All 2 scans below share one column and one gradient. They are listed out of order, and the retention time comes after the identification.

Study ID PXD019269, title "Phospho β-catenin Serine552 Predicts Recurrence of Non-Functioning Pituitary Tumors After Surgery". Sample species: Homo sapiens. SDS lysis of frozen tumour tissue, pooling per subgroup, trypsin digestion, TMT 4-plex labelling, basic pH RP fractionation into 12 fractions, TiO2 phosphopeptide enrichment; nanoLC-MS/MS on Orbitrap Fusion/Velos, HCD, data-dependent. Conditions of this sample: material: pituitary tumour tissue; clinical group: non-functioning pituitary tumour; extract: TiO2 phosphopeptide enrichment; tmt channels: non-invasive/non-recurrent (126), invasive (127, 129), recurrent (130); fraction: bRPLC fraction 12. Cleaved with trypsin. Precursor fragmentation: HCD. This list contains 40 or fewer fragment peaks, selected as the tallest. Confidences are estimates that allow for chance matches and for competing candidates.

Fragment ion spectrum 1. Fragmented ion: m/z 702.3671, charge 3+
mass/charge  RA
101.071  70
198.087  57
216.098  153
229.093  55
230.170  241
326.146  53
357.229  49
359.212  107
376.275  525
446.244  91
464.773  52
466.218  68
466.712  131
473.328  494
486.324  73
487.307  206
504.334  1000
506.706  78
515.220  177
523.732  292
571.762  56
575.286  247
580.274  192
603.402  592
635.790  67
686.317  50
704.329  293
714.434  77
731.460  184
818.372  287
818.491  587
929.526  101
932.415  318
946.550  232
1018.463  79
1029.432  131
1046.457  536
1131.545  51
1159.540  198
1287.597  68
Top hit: [TMT6plex]-Q[Deamidated]SEENNNLQSQVQK[TMT6plex] - secure
Marked peaks: 376.275 = y(1)+, 504.334 = y(2)+, 603.402 = y(3)+, 731.460 = y(4)+, 818.491 = y(5)+, 946.550 = y(6)+, 359.212 = b(1)+, 446.244 = b(2)+, 575.286 = b(3)+, 704.329 = b(4)+, 818.372 = b(5)+, 932.415 = b(6)+, 1046.457 = b(7)+, 1159.540 = b(8)+, 1287.597 = b(9)+, 486.324 = y(2)-H2O+, 487.307 = y(2)-NH3+, 714.434 = y(4)-NH3+, 929.526 = y(6)-NH3+, 464.773 = y(6)-H2O++, 686.317 = b(4)-H2O+, 1029.432 = b(7)-NH3+, 1018.463 = a(7)+, 1131.545 = a(8)+, 198.087 = int(QS-H2O), 216.098 = int(QS), 229.093 = int(NN), 101.071 = Q immonium, 230.170 = intact tag
tR = 26.9 min

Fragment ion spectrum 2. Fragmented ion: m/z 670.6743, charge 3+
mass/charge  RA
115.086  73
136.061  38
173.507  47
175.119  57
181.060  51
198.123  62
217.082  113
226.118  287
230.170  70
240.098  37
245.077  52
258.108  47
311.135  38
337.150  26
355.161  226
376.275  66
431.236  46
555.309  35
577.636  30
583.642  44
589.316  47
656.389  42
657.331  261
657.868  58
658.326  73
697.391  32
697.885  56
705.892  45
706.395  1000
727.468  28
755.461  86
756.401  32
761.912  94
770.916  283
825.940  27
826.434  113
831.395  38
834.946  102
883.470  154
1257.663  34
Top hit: DEPQEPSNK[TMT6plex]VPEQQR - secure
Marked peaks: 175.119 = y(1)+, 431.236 = y(3)+, 657.331 = y(5)+, 756.401 = y(6)+, 657.868 = y(9)++, 706.395 = y(10)++, 770.916 = y(11)++, 834.946 = y(12)++, 883.470 = y(13)++, 589.316 = y(13)+++, 245.077 = b(2)+, 697.391 = y(10)-H2O++, 697.885 = y(10)-NH3++, 761.912 = y(11)-H2O++, 825.940 = y(12)-H2O++, 826.434 = y(12)-NH3++, 217.082 = a(2)+, 198.123 = int(PQ-CO), 226.118 = int(PQ), 240.098 = int(QE-H2O), 258.108 = int(QE), 337.150 = int(EPQ-H2O), 355.161 = int(EPQ), 656.389 = int(PSNK[TMT6plex]), 755.461 = int(PSNK[TMT6plex]V), 230.170 = intact tag
tR = 16.9 min